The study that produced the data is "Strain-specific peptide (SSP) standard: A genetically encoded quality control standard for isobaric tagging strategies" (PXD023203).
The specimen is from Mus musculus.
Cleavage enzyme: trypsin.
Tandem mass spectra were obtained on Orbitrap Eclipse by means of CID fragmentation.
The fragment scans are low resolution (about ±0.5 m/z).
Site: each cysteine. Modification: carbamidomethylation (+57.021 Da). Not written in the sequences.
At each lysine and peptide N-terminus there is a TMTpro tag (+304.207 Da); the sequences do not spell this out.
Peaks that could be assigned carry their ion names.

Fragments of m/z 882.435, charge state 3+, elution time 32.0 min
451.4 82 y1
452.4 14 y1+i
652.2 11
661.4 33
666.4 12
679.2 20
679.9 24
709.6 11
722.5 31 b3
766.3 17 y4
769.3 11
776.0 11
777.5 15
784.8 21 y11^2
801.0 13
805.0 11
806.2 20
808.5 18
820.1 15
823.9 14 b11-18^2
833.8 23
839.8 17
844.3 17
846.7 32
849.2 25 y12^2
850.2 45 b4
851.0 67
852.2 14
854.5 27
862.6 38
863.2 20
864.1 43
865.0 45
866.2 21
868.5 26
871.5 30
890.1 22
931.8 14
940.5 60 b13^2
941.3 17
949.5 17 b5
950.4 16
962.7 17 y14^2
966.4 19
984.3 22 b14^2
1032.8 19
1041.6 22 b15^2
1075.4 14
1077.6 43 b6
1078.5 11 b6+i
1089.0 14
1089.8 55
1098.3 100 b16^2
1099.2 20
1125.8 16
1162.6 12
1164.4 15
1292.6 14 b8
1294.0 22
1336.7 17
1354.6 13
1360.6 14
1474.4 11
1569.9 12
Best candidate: CEQQVQSQDQENTSDLK
How sure: 0.99
Alternatives: n/a
Calculated mass: 2644.2896 Da | Protein match: Leucine-rich repeat flightless-interacting protein 1 (Lrrfip1, Q3UZ39) | Taxon: Mus musculus | Neutral mass: 2644.283 Da | Order taken from the database: C1-Q3, S7-Q8, D9-T13